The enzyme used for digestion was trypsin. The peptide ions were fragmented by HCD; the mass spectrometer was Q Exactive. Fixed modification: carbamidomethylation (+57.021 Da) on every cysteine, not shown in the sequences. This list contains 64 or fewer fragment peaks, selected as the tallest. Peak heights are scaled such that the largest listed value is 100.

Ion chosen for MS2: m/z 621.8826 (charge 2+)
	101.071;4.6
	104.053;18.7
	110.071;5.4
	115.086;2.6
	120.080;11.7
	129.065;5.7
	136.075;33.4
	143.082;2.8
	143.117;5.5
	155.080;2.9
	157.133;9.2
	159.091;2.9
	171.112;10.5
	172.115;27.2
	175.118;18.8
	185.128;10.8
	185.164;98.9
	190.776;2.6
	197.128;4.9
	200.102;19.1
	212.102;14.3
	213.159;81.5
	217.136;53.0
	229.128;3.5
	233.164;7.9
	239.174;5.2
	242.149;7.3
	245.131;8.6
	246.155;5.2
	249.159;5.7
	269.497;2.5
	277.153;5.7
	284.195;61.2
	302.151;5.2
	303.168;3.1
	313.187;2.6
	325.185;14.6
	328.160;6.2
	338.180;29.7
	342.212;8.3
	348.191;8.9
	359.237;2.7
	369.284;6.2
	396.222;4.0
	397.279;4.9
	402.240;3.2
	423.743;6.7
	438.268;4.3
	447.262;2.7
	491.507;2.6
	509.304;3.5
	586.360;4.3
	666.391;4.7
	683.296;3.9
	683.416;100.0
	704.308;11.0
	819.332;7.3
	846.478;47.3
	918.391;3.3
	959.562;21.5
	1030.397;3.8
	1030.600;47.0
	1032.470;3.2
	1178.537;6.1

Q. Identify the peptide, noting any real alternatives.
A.
#1 LVALYPNLIAR [99%]

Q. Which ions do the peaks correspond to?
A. y1 175.12, y2 246.16, y3 359.24, y5 586.36, y6 683.42, y6++ 342.21, y7 846.48, y7++ 423.74, y8 959.56, y9 1030.60, b2 213.16, b3 284.20, b4 397.28, y2-NH3 229.13, y6-NH3 666.39, a2 185.16, a4 369.28, internal-VA-CO 143.12, internal-AL-CO 157.13, internal-VA 171.11, internal-AL 185.13, internal-PN 212.10, internal-LY-CO 249.16, internal-LY 277.15, internal-PNL 325.19, internal-ALY 348.19, internal-PNLI 438.27, internal-PNLIA 509.30, imm. Y 136.08

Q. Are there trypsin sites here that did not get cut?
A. Zero missed sites.

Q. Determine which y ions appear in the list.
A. y1, y2, y3, y5, y6, y7, y8 and y9.

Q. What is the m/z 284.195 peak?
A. Assignment for m/z 284.195: b3, i.e. the first 3 residues (LVA), charge 1+.

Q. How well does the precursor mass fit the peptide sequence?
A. We calculate m/z 621.8821, so the error is +0.8 ppm.